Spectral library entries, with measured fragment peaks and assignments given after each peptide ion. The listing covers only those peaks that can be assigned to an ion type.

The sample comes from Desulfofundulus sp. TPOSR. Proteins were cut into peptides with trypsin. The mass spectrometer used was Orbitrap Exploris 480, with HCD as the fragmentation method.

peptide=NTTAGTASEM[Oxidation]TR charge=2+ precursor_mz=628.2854
Peak: 145.0977, Intensity: 8 int. TA-CO; Peak: 173.0933, Intensity: 9 int. TA; Peak: 188.1040, Intensity: 38 a2; Peak: 198.0885, Intensity: 9 b2-H2O; Peak: 216.0991, Intensity: 61 b2;
Peak: 299.1367, Intensity: 32 b3-H2O; Peak: 317.1479, Intensity: 6 b3; Peak: 370.1737, Intensity: 20 b4-H2O; Peak: 423.2047, Intensity: 4 y3; Peak: 425.6921, Intensity: 8 y8-H2O++;
Peak: 511.7347, Intensity: 16 y10-H2O++; Peak: 552.2465, Intensity: 8 y4; Peak: 575.2824, Intensity: 9 y5-CH4SO; Peak: 619.2843, Intensity: 6 prec-H2O++; Peak: 639.2792, Intensity: 34 y5;
Peak: 646.3180, Intensity: 14 y6-CH4SO; Peak: 710.3180, Intensity: 42 y6; Peak: 747.3674, Intensity: 11 y7-CH4SO; Peak: 804.3896, Intensity: 52 y8-CH4SO; Peak: 811.3636, Intensity: 24 y7;
Peak: 850.3787, Intensity: 12 y8-H2O; Peak: 868.3878, Intensity: 100 y8; Peak: 875.4264, Intensity: 35 y9-CH4SO; Peak: 921.4094, Intensity: 8 y9-H2O; Peak: 939.4249, Intensity: 69 y9;
Peak: 976.4755, Intensity: 31 y10-CH4SO; Peak: 1022.4608, Intensity: 8 y10-H2O; Peak: 1040.4734, Intensity: 58 y10
Estimated confidence: 99%

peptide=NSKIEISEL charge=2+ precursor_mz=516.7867
Peak: 102.0556, Intensity: 61 imm(E); Peak: 132.1027, Intensity: 100 y1; Peak: 243.1351, Intensity: 77 y2-H2O; Peak: 330.1757, Intensity: 19 b3; Peak: 425.2557, Intensity: 21 b4-H2O;
Peak: 443.2633, Intensity: 24 b4; Peak: 572.3058, Intensity: 51 b5; Peak: 685.3871, Intensity: 28 b6; Peak: 754.4112, Intensity: 17 b7-H2O; Peak: 772.4269, Intensity: 20 b7;
Peak: 901.4739, Intensity: 14 b8
Estimated confidence: 99%

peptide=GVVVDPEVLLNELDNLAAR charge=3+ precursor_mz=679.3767
Peak: 102.0557, Intensity: 12 imm(E); Peak: 129.1029, Intensity: 75 a2; Peak: 157.0980, Intensity: 55 b2; Peak: 171.1500, Intensity: 18 int. VV-CO; Peak: 175.1200, Intensity: 19 y1;
Peak: 199.1467, Intensity: 14 int. VV; Peak: 227.1042, Intensity: 37 int. PE; Peak: 244.0953, Intensity: 19 int. NE; Peak: 246.1576, Intensity: 22 y2; Peak: 256.1671, Intensity: 78 b3;
Peak: 314.1740, Intensity: 18 int. VVD; Peak: 317.1950, Intensity: 39 y3; Peak: 326.1743, Intensity: 34 int. PEV; Peak: 342.1322, Intensity: 29 int. DPE; Peak: 439.2552, Intensity: 27 int. PEVL;
Peak: 441.2006, Intensity: 28 int. VDPE; Peak: 470.2647, Intensity: 17 b5; Peak: 544.3227, Intensity: 48 y5; Peak: 552.3400, Intensity: 13 int. PEVLL; Peak: 659.3499, Intensity: 100 y6;
Peak: 696.3597, Intensity: 17 b7; Peak: 772.4377, Intensity: 67 y7; Peak: 775.4176, Intensity: 15 y14-NH3++; Peak: 783.9277, Intensity: 15 y14++; Peak: 901.4780, Intensity: 47 y8;
Peak: 908.5161, Intensity: 18 b9; Peak: 998.4907, Intensity: 18 y9-NH3; Peak: 1015.5240, Intensity: 99 y9; Peak: 1128.6071, Intensity: 53 y10; Peak: 1241.6960, Intensity: 36 y11
Estimated confidence: 99%